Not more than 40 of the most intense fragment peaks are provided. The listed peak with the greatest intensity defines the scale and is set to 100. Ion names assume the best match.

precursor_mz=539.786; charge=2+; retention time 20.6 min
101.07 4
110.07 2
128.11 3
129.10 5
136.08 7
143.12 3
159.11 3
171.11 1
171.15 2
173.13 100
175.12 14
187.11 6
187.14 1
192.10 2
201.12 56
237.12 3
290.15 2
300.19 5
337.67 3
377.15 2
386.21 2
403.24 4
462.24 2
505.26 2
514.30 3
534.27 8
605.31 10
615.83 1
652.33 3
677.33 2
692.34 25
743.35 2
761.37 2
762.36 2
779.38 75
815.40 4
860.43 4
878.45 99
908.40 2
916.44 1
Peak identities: 159.11 is internal VS-CO, 173.13 is a2, 175.12 is y1, 187.11 is internal VS, 201.12 is b2, 290.15 is y2, 300.19 is b3, 337.67 is y6-H2O²⁺, 377.15 is internal SSAM, 386.21 is y3-NH3, 403.24 is y3, 534.27 is y4, 605.31 is y5, 692.34 is y6, 761.37 is y7-H2O, 762.36 is y7-NH3, 779.38 is y7, 860.43 is y8-H2O, 878.45 is y8
Rank 1: TVVSSAMIDR
Reliability: 99%
Theoretical neutral mass: 1077.5488 Da
Intensity explained: 88%
Bonds covered: 8 of 9
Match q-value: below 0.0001
Precursor neutral mass: 1077.557 Da

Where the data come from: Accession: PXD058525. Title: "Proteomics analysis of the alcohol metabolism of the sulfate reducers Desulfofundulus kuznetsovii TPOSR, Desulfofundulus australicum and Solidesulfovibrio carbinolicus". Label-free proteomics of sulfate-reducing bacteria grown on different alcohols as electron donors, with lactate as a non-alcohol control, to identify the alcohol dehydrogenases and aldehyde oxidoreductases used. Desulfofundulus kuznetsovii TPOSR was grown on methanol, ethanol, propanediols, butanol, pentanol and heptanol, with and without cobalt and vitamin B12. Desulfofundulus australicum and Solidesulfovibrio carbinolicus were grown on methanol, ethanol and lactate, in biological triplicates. Sample details: material: cells; genotype: wild type; treatment: electron donor: methanol; dose: 20 mM; medium: sulfate basal medium with cobalt and vitamin B12; time: mid-exponential phase. Digest: trypsin. Acquisition details: instrument Orbitrap Exploris 480, fragmentation HCD.